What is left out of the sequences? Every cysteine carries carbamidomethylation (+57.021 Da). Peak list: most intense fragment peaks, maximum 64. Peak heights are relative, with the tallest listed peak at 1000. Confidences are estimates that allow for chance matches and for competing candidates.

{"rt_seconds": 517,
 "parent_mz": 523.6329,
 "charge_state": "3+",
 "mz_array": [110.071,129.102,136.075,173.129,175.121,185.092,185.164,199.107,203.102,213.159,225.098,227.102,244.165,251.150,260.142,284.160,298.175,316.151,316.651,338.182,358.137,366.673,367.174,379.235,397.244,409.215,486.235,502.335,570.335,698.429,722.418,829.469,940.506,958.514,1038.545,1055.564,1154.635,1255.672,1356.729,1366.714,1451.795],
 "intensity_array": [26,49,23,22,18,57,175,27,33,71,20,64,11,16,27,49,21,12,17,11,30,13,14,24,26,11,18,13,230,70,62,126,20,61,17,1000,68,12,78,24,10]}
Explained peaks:
175.121	y1
185.092	internal-TT-H2O
185.164	a2
199.107	internal-PE-CO
203.102	internal-TT
213.159	b2
227.102	internal-PE
260.142	internal-MK
298.175	internal-TVP
397.244	b4-H2O
486.235	internal-PEMK
570.335	y5
698.429	y6
829.469	y7
940.506	y8-H2O
958.514	y8
1038.545	y9-NH3
1055.564	y9
1154.635	y10
1255.672	y11
1356.729	y12
1451.795	y13-H2O
Leading candidate: VLTTVPEMKPQGLR
Chance of being right: 99%
Molecular formula: C69H121N19O20S | Precursor error: +0.8 ppm | Intensity explained: 83% | Bonds covered: 9 of 13 | Neutral mass: 1567.877 Da

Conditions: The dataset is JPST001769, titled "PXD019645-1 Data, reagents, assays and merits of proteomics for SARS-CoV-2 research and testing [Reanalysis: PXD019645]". The protein sample was treated with trypsin for digestion. The peptides were measured on Orbitrap Fusion Lumos.